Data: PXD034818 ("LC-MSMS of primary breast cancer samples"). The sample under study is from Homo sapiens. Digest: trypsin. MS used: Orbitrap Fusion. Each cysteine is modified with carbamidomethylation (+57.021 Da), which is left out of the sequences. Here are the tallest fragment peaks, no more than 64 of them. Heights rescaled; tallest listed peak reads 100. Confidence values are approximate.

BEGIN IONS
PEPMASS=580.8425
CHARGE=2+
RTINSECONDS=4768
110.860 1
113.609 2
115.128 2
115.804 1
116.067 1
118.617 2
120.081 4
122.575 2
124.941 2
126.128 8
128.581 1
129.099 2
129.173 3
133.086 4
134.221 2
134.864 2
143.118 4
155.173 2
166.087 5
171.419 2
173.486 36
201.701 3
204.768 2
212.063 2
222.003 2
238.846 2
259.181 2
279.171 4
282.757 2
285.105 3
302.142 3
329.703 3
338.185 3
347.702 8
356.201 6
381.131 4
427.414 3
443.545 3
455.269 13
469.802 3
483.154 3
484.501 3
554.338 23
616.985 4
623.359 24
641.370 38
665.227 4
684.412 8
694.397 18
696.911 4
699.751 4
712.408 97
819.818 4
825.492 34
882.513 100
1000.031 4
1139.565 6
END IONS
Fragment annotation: 166.09 y1 | 279.17 y2 | 554.34 b5 | 641.37 b6 | 712.41 b7 | 882.51 b9 | 623.36 b6-H2O | 694.40 b7-H2O | 684.41 a7 | 120.08 Imm-F
Candidates, best first: {"NNIVLSAGILF": "45%"}
Neutral mass: 1159.670 Da